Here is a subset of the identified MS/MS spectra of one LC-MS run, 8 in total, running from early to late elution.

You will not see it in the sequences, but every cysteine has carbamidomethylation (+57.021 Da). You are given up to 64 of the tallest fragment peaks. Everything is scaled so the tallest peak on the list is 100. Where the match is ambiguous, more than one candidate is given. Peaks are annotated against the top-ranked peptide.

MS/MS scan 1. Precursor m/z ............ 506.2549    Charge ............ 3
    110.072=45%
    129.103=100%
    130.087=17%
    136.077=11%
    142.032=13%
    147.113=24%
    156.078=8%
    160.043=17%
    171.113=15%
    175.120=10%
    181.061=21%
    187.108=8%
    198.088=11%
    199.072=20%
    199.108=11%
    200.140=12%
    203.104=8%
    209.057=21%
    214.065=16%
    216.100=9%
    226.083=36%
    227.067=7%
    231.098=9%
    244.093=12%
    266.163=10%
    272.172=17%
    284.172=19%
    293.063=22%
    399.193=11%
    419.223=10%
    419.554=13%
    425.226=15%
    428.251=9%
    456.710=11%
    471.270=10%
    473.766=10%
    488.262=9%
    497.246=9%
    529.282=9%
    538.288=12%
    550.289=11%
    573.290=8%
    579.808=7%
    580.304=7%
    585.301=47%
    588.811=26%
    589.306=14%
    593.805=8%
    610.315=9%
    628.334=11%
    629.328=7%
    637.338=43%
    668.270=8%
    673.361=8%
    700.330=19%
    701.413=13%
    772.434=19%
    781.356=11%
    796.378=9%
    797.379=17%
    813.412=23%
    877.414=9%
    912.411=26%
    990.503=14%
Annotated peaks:
110.072,immonium H
129.103,y1-H2O
130.087,y1-NH3
147.113,y1
216.100,a2
226.083,b2-H2O
227.067,b2-NH3
244.093,b2
266.163,y2-H2O
284.172,y2
425.226,y11^3+
473.766,y8^2+
529.282,y9-H2O^2+
538.288,y9^2+
579.808,y10-H2O^2+
580.304,y10-NH3^2+
588.811,y10^2+
628.334,y11-H2O^2+
637.338,y11^2+
Call: ENPTEANHQVLHK (99%)
Molecular formula: C64H101N21O22; Bonds covered: 6 of 12; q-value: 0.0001

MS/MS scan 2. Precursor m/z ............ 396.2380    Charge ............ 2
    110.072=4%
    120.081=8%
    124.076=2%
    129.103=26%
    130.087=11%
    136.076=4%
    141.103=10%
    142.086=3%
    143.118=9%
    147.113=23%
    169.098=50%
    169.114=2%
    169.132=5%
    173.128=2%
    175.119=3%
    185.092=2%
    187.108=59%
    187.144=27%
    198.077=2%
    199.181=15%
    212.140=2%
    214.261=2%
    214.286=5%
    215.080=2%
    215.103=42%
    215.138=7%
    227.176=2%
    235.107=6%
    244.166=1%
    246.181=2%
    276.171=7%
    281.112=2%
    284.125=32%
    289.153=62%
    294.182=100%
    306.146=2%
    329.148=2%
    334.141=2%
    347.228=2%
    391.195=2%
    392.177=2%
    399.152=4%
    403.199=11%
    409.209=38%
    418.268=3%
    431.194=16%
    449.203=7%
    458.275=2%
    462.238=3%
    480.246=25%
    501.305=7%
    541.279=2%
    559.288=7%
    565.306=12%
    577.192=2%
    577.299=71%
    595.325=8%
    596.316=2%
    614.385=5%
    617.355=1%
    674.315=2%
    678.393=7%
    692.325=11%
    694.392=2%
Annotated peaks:
129.103,y1-H2O
130.087,y1-NH3
147.113,y1
199.181,a2
227.176,b2
246.181,y2
347.228,y3
418.268,y4
501.305,y5-CH4SO
565.306,y5
614.385,y6-CH4SO
678.393,y6
Call: LLM[Oxidation]ATVK (85%)
Molecular formula: C35H66N8O10S; Bonds covered: 6 of 6; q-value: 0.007

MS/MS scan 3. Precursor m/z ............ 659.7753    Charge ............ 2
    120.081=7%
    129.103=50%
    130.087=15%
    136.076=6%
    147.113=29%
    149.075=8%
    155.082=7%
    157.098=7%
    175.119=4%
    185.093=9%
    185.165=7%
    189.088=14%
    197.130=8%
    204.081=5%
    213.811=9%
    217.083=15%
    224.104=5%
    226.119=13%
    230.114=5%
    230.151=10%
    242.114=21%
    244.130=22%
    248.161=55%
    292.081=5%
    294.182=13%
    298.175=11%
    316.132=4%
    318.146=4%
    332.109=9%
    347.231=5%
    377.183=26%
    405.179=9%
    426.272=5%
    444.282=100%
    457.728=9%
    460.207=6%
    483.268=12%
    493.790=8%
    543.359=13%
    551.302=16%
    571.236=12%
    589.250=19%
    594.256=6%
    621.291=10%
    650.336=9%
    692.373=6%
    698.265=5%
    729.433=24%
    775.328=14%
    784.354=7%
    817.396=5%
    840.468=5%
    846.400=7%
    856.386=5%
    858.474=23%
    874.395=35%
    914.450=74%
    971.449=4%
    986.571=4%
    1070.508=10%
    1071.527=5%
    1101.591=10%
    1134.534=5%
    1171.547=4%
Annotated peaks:
120.081,immonium F
129.103,y1-H2O
130.087,y1-NH3
136.076,immonium Y
147.113,y1
292.081,b2
294.182,y2
594.256,y9^2+
621.291,y5
698.265,b5
784.354,y6
Call: MCDKYPDDFK (90%)
Molecular formula: C57H83N13O19S2; Bonds covered: 6 of 9; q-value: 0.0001
Probably co-isolated: SEDKEWVPVTK (2+), giving b2 217.083, y2 248.161, b3 332.109, y3 347.231, y4 444.282, b4 460.207, b5 589.250, y6 729.433, b6 775.328, y7 858.474, b7 874.395, b8 971.449, y8 986.571, y9 1101.591

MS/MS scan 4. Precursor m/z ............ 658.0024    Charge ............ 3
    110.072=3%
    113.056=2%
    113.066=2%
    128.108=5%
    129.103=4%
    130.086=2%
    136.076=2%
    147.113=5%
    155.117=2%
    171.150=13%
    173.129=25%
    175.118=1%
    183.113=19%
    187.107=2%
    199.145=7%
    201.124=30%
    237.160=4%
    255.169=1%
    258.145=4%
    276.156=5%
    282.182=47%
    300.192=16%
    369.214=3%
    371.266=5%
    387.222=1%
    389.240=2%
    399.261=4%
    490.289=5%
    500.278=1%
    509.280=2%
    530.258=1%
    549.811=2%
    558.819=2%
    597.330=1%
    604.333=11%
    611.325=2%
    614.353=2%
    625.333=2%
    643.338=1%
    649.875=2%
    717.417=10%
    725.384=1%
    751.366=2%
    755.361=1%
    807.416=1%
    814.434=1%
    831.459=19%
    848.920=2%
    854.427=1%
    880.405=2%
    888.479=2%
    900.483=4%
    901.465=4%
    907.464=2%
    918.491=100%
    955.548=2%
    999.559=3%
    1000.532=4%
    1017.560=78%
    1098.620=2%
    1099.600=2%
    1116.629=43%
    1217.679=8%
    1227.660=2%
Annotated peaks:
110.072,immonium H
129.103,y1-H2O
130.086,y1-NH3
147.113,y1
258.145,y2-H2O
276.156,y2
597.330,b6-NH3
611.325,b11^2+
614.353,b6
725.384,b13-H2O^2+
751.366,y6
807.416,y13^2+
848.920,b15^2+
880.405,y7
907.464,y15^2+
955.548,b9
Call: GTTVVRPMLHEFVNDEK (90%)
Molecular formula: C86H138N24O27S; Bonds covered: 8 of 16; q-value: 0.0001
Probably co-isolated: VTVVSNLNTLEK (2+), giving b2 201.124, b3 300.192, y3 389.240, b4 399.261, y4 490.289, y5 604.333, y6 717.417, y7 831.459, y8 918.491, y9 1017.560, y10 1116.629, y11 1217.679

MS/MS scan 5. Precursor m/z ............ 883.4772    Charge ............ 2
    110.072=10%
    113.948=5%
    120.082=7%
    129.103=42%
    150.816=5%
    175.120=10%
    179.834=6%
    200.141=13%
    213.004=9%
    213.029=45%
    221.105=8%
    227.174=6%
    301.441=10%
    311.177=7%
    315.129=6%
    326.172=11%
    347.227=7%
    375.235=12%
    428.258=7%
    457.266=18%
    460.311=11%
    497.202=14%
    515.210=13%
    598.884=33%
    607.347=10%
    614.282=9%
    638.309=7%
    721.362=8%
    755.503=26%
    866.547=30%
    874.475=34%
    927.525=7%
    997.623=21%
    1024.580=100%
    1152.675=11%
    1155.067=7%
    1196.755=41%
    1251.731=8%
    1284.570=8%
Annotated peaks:
175.120,y1
315.129,GQE internal
375.235,y3
497.202,b5-H2O
515.210,b5
614.282,b6
874.475,precursor-H2O^2+
927.525,y9
1024.580,y10
1152.675,y11
1251.731,y12
Call: EAGQEVKPGGPLIDLSR (90%)
Molecular formula: C76H128N22O26; Bonds covered: 6 of 16; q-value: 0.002

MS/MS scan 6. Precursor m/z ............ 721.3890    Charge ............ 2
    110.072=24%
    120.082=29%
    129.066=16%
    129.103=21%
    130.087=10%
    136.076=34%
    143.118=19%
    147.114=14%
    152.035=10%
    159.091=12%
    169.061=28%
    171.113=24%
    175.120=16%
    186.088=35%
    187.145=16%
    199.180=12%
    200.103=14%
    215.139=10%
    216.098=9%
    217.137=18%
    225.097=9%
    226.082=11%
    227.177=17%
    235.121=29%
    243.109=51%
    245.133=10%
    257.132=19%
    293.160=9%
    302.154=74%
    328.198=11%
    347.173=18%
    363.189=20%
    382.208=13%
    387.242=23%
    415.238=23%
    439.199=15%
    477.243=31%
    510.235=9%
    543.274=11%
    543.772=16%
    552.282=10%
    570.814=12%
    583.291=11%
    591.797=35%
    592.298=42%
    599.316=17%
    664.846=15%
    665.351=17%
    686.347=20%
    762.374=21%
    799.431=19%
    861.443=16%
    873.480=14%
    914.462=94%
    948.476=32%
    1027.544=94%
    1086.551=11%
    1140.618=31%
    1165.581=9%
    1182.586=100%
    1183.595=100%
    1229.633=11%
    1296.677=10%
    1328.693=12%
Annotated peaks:
110.072,immonium H
129.103,y1-H2O
130.087,y1-NH3
143.118,a2
147.114,y1
171.113,b2
302.154,b3
363.189,y3
387.242,a4
415.238,b4
570.814,y10^2+
599.316,y5
664.846,y12^2+
665.351,y12^2+ iso1
686.347,y6
799.431,y7
914.462,y8
1027.544,y9
1140.618,y10
1328.693,y12
Call: IGMLIDLSHVSEK (99%)
Molecular formula: C63H108N16O20S; Bonds covered: 10 of 12; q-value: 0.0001

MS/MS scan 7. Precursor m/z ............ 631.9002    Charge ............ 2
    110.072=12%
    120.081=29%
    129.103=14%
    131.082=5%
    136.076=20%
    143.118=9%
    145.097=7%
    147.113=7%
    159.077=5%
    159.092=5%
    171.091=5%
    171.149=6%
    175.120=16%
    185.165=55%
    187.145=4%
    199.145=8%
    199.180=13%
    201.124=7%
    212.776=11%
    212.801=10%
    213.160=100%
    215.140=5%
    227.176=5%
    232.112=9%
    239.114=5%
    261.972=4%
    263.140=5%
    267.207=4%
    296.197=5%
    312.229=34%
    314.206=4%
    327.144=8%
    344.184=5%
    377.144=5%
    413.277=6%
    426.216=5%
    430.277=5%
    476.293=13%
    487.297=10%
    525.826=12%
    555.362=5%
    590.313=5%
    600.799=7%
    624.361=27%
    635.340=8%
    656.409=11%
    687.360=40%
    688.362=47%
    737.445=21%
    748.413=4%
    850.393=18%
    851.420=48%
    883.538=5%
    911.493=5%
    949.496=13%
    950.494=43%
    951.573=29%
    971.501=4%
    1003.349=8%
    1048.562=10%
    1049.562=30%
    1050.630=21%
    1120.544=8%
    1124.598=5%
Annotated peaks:
110.072,immonium H
175.120,y1
185.165,a2
213.160,b2
296.197,LVT-H2O internal
312.229,b3
314.206,LVT internal
413.277,b4
476.293,y8^2+
487.297,y4
525.826,y9^2+
624.361,y5
737.445,y6
951.573,y8
Call: VLVTLLHALQR (99%)
Molecular formula: C58H103N17O14; Bonds covered: 7 of 10; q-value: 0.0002

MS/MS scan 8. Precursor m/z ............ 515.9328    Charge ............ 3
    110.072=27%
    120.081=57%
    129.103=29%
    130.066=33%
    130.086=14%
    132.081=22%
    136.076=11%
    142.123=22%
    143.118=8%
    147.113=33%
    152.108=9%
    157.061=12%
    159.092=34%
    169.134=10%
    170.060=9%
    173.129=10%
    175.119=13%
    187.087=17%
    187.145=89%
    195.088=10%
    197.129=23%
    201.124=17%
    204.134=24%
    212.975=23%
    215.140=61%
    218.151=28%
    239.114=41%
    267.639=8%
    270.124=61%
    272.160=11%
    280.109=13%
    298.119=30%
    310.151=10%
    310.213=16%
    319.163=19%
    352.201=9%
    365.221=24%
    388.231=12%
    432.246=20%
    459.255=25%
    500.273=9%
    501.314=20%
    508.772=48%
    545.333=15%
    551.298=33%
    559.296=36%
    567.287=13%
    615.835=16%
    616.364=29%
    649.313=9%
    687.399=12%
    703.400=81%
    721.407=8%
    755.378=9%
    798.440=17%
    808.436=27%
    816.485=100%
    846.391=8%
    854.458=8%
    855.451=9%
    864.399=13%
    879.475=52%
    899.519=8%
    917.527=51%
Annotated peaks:
110.072,immonium H
120.081,immonium F
129.103,y1-H2O
130.086,y1-NH3
147.113,y1
159.092,immonium W
201.124,y2-NH3
218.151,y2
267.639,y4-NH3^2+
298.119,b2-H2O
310.151,THA internal
352.201,ITH internal
365.221,y3
508.772,y9^2+
551.298,y4
559.296,y10^2+
615.835,y11^2+
649.313,b5-H2O
721.407,y6
808.436,y7
864.399,b8-H2O
879.475,y8
Call: EWITHASGIWFAK (99%)
Molecular formula: C75H104N18O18; Bonds covered: 10 of 12; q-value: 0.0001
Probably co-isolated: LTLSALLDGK (2+), giving y2 204.134, b2 215.140, y3 319.163, y4 432.246, y5 545.333, y6 616.364, y7 703.400, y8 816.485, y9 917.527

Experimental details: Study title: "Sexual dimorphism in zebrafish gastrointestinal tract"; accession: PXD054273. Sample origin: Danio rerio. The sample: material: gastrointestinal tract. The proteins had been digested by trypsin. Mass spectrometer: Q Exactive HF. Fragmentation method: HCD.